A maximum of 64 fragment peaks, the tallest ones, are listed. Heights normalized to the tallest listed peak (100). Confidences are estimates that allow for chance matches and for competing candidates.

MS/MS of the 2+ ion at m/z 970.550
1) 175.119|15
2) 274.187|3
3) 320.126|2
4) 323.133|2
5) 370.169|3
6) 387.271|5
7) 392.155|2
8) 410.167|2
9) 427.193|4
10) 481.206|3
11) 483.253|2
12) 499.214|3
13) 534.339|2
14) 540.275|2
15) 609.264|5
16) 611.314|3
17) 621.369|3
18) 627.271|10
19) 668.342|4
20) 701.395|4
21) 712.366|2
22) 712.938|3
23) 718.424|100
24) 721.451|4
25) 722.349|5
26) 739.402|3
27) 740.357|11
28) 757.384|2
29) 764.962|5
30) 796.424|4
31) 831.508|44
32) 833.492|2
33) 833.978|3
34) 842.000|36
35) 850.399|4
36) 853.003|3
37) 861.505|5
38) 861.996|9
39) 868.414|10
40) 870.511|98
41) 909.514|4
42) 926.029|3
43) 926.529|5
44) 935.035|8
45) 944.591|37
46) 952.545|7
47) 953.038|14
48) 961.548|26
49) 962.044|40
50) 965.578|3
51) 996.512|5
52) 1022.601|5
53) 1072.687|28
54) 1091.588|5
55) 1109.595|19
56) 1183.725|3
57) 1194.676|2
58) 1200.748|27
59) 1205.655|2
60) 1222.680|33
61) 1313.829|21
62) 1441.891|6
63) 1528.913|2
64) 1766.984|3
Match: AEGPGSQLQKLLPSFLVR
Assignment confidence: confident, 99%
Theoretical neutral mass: 1939.0891 Da
Matched intensity: 90%
Bonds covered: 16 of 17
Residues the ladder does not order: P4-G5
Peak annotations: 175.119 [y1], 274.187 [y2], 387.271 [y3], 534.339 [y4], 621.369 [y5], 718.424 [y6], 831.508 [y7], 944.591 [y8], 1072.687 [y9], 1200.748 [y10], 1313.829 [y11], 1441.891 [y12], 721.451 [y12²⁺], 1528.913 [y13], 764.962 [y13²⁺], 842.000 [y15²⁺], 870.511 [y16²⁺], 935.035 [y17²⁺], 499.214 [b6], 627.271 [b7], 740.357 [b8], 868.414 [b9], 996.512 [b10], 1109.595 [b11], 1222.680 [b12], 701.395 [y6-NH3], 1183.725 [y10-NH3], 712.938 [y12-NH3²⁺], 833.492 [y15-NH3²⁺], 861.505 [y16-H2O²⁺], 861.996 [y16-NH3²⁺], 926.029 [y17-H2O²⁺], 481.206 [b6-H2O], 609.264 [b7-H2O], 722.349 [b8-H2O], 850.399 [b9-H2O], 1091.588 [b11-H2O], 1205.655 [b12-NH3], 712.366 [a8], 1194.676 [a12], 961.548 [precursor-H2O²⁺], 962.044 [precursor-NH3²⁺], 370.169 [int PGSQ], 483.253 [int PGSQL], 611.314 [int PGSQLQ], 926.529 [y17-H2O²⁺ 13C]

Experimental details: The sample: run type: standard. Which fragmentation method? HCD. No biological sample was used; the peptides were synthesised.